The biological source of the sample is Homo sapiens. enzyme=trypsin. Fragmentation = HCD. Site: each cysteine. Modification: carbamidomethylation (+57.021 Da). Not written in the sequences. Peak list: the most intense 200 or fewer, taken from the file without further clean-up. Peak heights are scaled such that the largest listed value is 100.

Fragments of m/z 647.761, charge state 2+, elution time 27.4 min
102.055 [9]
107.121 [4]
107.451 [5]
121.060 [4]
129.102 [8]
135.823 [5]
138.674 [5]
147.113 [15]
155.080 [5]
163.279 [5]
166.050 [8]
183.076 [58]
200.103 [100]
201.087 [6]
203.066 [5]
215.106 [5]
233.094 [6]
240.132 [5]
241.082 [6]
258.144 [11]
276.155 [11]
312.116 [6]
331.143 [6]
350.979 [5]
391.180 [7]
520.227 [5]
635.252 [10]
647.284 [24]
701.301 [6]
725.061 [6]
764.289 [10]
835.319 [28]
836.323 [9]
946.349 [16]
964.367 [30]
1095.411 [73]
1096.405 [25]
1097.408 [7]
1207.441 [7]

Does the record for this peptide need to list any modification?
No, there is none to report.

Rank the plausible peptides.
AQMEAEDEDEK - secure, 99%

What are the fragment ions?
ion	m/z
b2+	200.103
y9+	1095.411
b2-NH3+	183.076
y8+	964.367
y7+	835.319
y9+ isotope	1096.405
y8-H2O+	946.349
y1+	147.113
y2+	276.155
y2-H2O+	258.144
y5+	635.252
y6+	764.289
Imm-E	102.055
y7+ isotope	836.323
y1-H2O+	129.102
y9+ 2nd isotope	1097.408
y3+	391.180
EA internal	201.087
b3+	331.143
y4+	520.227

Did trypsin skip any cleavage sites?
The peptide contains none.

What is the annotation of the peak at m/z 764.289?
m/z 764.289 is labelled y6+, which refers to the last 6 residues (EDEDEK), charge 1+.